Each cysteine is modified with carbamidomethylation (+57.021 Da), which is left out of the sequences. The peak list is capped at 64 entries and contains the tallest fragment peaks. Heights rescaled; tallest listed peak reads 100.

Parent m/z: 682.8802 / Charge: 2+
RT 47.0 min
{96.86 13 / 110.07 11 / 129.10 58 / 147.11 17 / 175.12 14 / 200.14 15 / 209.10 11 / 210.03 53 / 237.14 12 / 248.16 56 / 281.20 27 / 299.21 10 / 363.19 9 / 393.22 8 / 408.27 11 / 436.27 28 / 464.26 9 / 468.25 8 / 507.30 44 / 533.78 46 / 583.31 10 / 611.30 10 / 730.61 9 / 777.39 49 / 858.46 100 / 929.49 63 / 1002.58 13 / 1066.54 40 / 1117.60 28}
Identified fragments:
* 147.11 = y1 +K
* 248.16 = y2 +T
* 363.19 = y3 +D
* 858.46 = y8
* 929.49 = y9 +A
* 1066.54 = y10 +H
* 533.78 = y10++
* 583.31 = y11++ +V
* 200.14 = b2 +AK
* 299.21 = b3 +V
* 436.27 = b4 +H
* 507.30 = b5 +A
* 1002.58 = b10
* 1117.60 = b11 +D
* 129.10 = y1-H2O
* 281.20 = b3-H2O
* 408.27 = a4
* 209.10 = internal-HA
* 237.14 = internal-VH
* 611.30 = internal-PEVAVD
* 110.07 = immonium H
Proposed sequence: AKVHAPEVAVDTK [very high]
Modifications: none
Error: -0.1 ppm
Intensity explained: 79%
Precursor neutral mass: 1363.746 Da
Order not fixed by the main ion series: A1-K2, P6-V10

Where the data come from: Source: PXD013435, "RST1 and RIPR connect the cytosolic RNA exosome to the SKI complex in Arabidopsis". Taxon: Arabidopsis thaliana. Digestion protease: trypsin. Acquisition was done on Q Exactive.